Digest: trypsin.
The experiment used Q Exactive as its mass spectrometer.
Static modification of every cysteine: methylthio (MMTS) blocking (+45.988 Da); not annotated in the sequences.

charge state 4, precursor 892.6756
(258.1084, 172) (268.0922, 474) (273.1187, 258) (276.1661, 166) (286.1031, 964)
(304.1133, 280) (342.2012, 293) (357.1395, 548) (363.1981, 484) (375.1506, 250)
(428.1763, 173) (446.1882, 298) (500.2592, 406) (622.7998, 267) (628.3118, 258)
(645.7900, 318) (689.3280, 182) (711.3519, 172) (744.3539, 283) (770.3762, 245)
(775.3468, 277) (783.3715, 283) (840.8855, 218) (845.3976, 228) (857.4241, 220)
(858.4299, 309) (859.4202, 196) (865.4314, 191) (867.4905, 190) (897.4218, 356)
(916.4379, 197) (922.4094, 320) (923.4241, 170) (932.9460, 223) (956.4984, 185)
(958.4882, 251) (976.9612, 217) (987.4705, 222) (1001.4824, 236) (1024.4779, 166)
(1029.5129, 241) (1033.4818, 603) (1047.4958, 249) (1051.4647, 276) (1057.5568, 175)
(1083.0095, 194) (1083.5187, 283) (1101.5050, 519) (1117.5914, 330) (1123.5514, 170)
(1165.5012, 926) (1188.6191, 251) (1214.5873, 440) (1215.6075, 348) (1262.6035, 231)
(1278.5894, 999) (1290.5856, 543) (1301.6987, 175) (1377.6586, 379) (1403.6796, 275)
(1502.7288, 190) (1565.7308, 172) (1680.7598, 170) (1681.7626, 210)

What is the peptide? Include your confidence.
DSTAATSGDKLNELVNSALDSTVINEFM[Oxidation]QHSTR (confidence 99%)

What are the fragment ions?
  276.1661 y2
  363.1981 y3
  500.2592 y4
  628.3118 y5
  775.3468 y6
  922.4094 y7
  1051.4647 y8
  1165.5012 y9
  1278.5894 y10
  1377.6586 y11
  689.3280 y11++
  1565.7308 y13
  783.3715 y13++
  1680.7598 y14
  840.8855 y14++
  897.4218 y15++
  932.9460 y16++
  1033.4818 y18++
  1083.0095 y19++
  304.1133 b3
  375.1506 b4
  446.1882 b5
  1047.4958 b11
  1290.5856 b13
  645.7900 b13++
  1403.6796 b14
  1502.7288 b15
  711.3519 y6-CH4SO
  1101.5050 y9-CH4SO
  1214.5873 y10-CH4SO
  865.4314 y15-CH4SO++
  1001.4824 y18-CH4SO++
  1024.4779 y18-H2O++
  286.1031 b3-H2O
  357.1395 b4-H2O
  428.1763 b5-H2O
  273.1187 internal NSA
  342.2012 internal ELV
  1083.5187 y19++ M+1
  1681.7626 y14 M+1

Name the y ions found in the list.
y2, y3, y4, y5, y6, y7, y8, y9, y10, y11, y13, y14, y15, y16, y18 and y19.

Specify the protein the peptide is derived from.
Translation initiation factor eIF2B subunit gamma (GCD1, P09032), residues 31 to 63.

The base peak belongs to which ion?
Peak at m/z 1278.5894, assigned y10: the last 10 residues (INEFMQHSTR), charge 1+.